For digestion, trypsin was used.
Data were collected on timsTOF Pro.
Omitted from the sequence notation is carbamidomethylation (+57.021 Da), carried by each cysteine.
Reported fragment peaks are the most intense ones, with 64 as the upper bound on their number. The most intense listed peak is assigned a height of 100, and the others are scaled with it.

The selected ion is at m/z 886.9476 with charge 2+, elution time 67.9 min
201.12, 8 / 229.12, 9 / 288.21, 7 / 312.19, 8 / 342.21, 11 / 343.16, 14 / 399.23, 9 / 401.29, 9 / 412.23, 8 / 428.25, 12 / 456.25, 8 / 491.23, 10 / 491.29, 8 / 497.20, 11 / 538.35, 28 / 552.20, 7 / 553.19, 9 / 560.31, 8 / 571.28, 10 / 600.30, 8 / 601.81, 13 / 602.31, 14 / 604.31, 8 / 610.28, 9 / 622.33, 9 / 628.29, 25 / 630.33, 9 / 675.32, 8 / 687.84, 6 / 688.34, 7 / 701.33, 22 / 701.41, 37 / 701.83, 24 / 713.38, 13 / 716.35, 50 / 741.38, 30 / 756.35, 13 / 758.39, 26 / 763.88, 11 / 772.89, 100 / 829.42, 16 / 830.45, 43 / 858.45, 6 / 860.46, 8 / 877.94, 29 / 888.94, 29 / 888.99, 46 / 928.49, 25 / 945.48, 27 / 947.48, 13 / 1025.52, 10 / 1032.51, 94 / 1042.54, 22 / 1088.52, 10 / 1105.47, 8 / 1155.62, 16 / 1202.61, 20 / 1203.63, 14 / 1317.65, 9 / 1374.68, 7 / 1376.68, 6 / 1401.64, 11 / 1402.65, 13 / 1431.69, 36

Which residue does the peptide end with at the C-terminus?
Arginine (R)

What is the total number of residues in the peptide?
16 amino acid residues.

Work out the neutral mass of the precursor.
Result 1771.881 Da; calc: (m/z − 1.00728) × 2.

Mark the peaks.
288.21: y2+
401.29: y3+
538.35: y4+
701.41: y5+
830.45: y6+
945.48: y7+
1032.51: y8+
1202.61: y10+
601.81: y10++
1317.65: y11+
1374.68: y12+
687.84: y12++
1431.69: y13+
716.35: y13++
772.89: y14++
829.42: y15++
229.12: b2+
342.21: b3+
399.23: b4+
456.25: b5+
571.28: b6+
628.29: b7+
741.38: b8+
763.88: y14-H2O++
610.28: b7-H2O+
201.12: a2+
428.25: a5+
713.38: a8+
877.94: precursor-H2O++
343.16: int. LGGN[Deamidated]
602.31: y10++ iso1
688.34: y12++ iso1

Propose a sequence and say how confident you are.
DILGGN[Deamidated]GISDEYHIIR, 99%

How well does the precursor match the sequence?
By calculation the m/z is 886.9443, which means an error of +3.7 ppm.